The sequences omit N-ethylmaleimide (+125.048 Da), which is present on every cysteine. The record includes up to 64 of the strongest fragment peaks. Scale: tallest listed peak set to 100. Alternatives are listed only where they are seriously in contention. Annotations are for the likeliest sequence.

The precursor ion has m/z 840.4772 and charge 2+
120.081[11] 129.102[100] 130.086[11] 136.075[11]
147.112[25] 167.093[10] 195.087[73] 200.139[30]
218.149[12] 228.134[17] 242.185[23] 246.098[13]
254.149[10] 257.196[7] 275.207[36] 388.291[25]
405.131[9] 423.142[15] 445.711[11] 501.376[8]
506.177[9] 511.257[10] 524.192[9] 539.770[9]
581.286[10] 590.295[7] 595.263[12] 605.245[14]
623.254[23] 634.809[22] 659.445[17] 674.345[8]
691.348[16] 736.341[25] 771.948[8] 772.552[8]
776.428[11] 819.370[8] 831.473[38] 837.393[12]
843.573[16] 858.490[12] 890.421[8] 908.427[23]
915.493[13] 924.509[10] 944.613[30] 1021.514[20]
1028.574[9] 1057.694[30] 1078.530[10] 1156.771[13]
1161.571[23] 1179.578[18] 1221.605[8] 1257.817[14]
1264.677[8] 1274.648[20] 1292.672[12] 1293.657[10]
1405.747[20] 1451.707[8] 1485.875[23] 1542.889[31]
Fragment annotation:
y1-H2O: 129.102
b2: 195.087
prec-H2O++: 831.473
y2: 275.207
y14: 1542.889
y10: 1057.694
y9: 944.613
y3: 388.291
b6: 736.341
y1: 147.112
y13: 1485.875
b8: 908.427
b11-H2O: 1161.571
int(LK): 242.185
b5: 623.254
b12-H2O: 1274.648
b13: 1405.747
b9: 1021.514
b11: 1179.578
y6: 659.445
y8: 843.573
b3: 423.142
y12: 1257.817
b5-H2O: 605.245
y11: 1156.771
b12: 1292.672
b7: 837.393
a5: 595.263
b8-H2O++: 445.711
y1-NH3: 130.086
b10: 1078.530
b11-H2O++: 581.286
a2: 167.093
b9++: 511.257
b4-H2O: 506.177
b10++: 539.770
b4: 524.192
b3-H2O: 405.131
y4: 501.376
b7-H2O: 819.370
y14++: 771.948
b8-H2O: 890.421
a12: 1264.677
y2-H2O: 257.196
b11++: 590.295
Possible peptides:
#1 HGCTVLTALGTILKK | 99%
Formula: C75H130N20O21S
Precursor mass error: -2.5 ppm
Bonds covered: 14 of 14
Observed mass: 1678.940 Da
Stretches of unproven order: none

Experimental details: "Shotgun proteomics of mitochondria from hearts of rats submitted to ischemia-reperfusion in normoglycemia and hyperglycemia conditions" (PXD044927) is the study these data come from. The sample derives from Rattus norvegicus. Study of how hyperglycemia affects heart sensitivity to ischemia-reperfusion. Isolated rat hearts were perfused ex vivo with normoglycemic or hyperglycemic Krebs-Henseleit buffer and submitted to ischemia-reperfusion, and cardiac mitochondria were analysed by label-free shotgun proteomics. Recorded for this sample: material: cardiac mitochondria; treatment: ex vivo ischemia-reperfusion; medium: hyperglycemic Krebs-Henseleit buffer. The protein sample was treated with trypsin for digestion. The instrument in this experiment was Q Exactive HF.